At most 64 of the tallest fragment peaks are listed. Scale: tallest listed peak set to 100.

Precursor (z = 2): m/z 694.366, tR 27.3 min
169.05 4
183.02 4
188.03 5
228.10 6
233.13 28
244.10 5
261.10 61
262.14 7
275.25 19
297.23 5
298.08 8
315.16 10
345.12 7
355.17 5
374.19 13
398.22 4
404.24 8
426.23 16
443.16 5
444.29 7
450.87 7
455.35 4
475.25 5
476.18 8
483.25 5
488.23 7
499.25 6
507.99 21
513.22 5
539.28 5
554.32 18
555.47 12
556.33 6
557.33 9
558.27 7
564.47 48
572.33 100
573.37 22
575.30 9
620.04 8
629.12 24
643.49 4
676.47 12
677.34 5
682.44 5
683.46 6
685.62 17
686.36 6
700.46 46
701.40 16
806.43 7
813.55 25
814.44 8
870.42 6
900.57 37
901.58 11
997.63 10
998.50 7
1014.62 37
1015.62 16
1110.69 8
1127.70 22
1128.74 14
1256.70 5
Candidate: MELNSIKPAEGAK (0.99)
PTMs: none | Calculated mass: 1386.7177 Da | Matched intensity: 79% | Backbone bonds with an ion: 10 of 12 | Measured neutral mass: 1386.717 Da | Order not fixed by the main ion series: G11-K13
Identified fragments:
275.25 y3 +GAK
404.24 y4 +E
475.25 y5 +A
572.33 y6 +P
700.46 y7 +K
813.55 y8 +I
900.57 y9 +S
450.87 y9++
1014.62 y10 +N
507.99 y10++
1127.70 y11 +L
564.47 y11++
1256.70 y12 +E
629.12 y12++
261.10 b2 +ME
374.19 b3 +L
488.23 b4 +N
575.30 b5 +S
554.32 y6-H2O
682.44 y7-H2O
683.46 y7-NH3
997.63 y10-NH3
1110.69 y11-NH3
620.04 y12-H2O++
244.10 b2-NH3
557.33 b5-H2O
233.13 a2
685.62 parent-H2O++
573.37 y6 isotope
701.40 y7 isotope
814.44 y8 isotope
901.58 y9 isotope
998.50 y10-NH3 isotope
1015.62 y10 isotope
1128.74 y11 isotope

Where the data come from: The digest was prepared with trypsin. For these measurements the instrument was Orbitrap Fusion Lumos and fragmentation was done by HCD. Fragment m/z values are accurate only to about 0.5.